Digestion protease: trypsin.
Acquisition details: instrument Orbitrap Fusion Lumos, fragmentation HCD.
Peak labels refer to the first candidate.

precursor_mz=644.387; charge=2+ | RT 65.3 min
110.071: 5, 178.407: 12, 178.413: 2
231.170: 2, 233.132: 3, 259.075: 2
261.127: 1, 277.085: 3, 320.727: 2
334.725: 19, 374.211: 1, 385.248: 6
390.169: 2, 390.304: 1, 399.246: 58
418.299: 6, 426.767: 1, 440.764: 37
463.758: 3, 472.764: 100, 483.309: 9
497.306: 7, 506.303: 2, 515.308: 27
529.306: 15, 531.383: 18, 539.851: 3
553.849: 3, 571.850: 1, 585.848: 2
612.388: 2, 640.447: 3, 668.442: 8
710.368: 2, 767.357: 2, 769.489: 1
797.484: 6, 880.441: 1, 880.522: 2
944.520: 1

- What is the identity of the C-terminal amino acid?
  The residue is valine (V).

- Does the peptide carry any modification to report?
  Yes (a TMTpro tag on the N-terminus and oxidation on M5).

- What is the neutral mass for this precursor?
  In daltons, 1286.759, from (m/z − 1.00728) × 2.

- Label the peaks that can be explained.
  231.170 -> y2 +LV, 418.299 -> b1 +(tmtpro)-L, 531.383 -> b2 +L, 668.442 -> b3 +H, 797.484 -> b4 +E, 399.246 -> b4 2+, 944.520 -> b5 +M(ox), 472.764 -> b5 2+, 529.306 -> b6 2+ +I, 585.848 -> b7 2+ +L, 880.522 -> b5-CH4SO, 463.758 -> b5-H2O 2+, 390.304 -> a1, 640.447 -> a3, 769.489 -> a4, 612.388 -> precursor-CH4SO 2+, 233.132 -> int M(ox)I-CO, 259.075 -> int EM(ox)-H2O, 261.127 -> int M(ox)I, 277.085 -> int EM(ox), 374.211 -> int M(ox)IL, 390.169 -> int EM(ox)I, 110.071 -> Imm-H

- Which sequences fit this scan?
  (tmtpro)-LLHEM(ox)ILV
Match confidence: 99%

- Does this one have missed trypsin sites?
  No, none.